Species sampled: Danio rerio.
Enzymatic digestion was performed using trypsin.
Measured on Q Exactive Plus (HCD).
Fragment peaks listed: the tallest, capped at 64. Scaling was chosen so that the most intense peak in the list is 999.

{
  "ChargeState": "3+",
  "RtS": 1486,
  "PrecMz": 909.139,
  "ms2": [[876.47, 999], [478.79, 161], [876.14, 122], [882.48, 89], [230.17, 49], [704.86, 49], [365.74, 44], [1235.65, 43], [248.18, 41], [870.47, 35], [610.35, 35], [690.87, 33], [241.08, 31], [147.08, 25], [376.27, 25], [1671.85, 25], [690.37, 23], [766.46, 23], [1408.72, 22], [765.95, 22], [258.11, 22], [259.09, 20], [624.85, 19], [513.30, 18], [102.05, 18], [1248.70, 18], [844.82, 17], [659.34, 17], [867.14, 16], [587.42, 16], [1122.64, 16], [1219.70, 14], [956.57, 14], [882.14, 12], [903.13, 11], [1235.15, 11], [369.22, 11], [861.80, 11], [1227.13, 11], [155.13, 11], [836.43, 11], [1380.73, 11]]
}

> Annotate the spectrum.
376.27 is y1 +K(+229.16); 365.74 is y4^2 +PTR; 956.57 is y6 +PE; 478.79 is y6^2; 659.34 is y9^2 +PPS(+79.97); 587.42 is b1 +(+229.16)-K(+229.16); 1248.70 is b6; 624.85 is b6^2; 1408.72 is b7 +C(+57.02); 704.86 is b7^2; 513.30 is y7-H3PO4^2; 1122.64 is y8-H3PO4; 1219.70 is y9-H3PO4; 610.35 is y9-H3PO4^2; 690.37 is y10-H3PO4^2; 1671.85 is b10-H3PO4; 836.43 is b10-H3PO4^2; 1380.73 is a7; 876.47 is precursor-H3PO4^3; 903.13 is precursor-H2O^3; 258.11 is internal QE; 102.05 is immonium E; 230.17 is tag ion; 690.87 is y10-H3PO4^2 M+1

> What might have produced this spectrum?
(+229.16)-K(+229.16)FQEQEC(+57.02)PPS(+79.97)PEPTRK(+229.16)
P(correct): 0.99
Runners-up: none

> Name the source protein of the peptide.
RAS-related 2 (rras2, Q568M0), residues 175 to 190.

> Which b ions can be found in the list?
b1, b6 and b7.

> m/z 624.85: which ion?
At m/z 624.85: b6^2, corresponding to the first 6 residues (KFQEQE), charge 2+.